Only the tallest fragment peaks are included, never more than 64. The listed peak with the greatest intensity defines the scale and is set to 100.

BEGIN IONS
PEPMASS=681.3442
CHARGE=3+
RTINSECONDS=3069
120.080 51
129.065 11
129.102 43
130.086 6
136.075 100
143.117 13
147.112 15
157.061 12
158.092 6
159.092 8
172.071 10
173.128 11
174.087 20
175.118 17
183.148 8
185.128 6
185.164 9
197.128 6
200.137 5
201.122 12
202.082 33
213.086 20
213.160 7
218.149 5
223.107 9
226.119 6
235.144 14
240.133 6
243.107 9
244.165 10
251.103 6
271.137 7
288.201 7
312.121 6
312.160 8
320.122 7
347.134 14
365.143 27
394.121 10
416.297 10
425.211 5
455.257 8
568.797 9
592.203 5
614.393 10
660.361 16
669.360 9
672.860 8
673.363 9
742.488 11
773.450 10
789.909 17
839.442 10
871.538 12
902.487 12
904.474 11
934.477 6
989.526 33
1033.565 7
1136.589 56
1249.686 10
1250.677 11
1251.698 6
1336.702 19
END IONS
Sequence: NSYVGNASIFSELEDKIR (very strong)
Mods: none
Theoretical neutral mass: 2041.0116 Da
Matched intensity: 61%
Neutral mass: 2041.011 Da
Residues whose order the peaks leave open: N1-S2, G5-A7, E14-D15
Fragment matches: imm(F) 120.080; imm(Y) 136.075; y1-NH3 158.092; GN internal 172.071; SI-CO internal 173.128; a2 174.087; y1 175.118; y3-NH3 2+ 200.137; SI internal 201.122; b2 202.082; SY-CO internal 223.107; GNA internal 243.107; SY internal 251.103; VGN internal 271.137; y2 288.201; b3-H2O 347.134; b3 365.143; y3 416.297; y9 2+ 568.797; y5 660.361; y6 773.450; y14 2+ 789.909; y15 2+ 839.442; y7 902.487; y8 989.526; y9 1136.589; y10 1249.686; y11 1336.702

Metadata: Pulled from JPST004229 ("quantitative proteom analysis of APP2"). This one is from Arabidopsis thaliana. Protease for the digest: trypsin. Measured on Orbitrap Exploris 480 (HCD).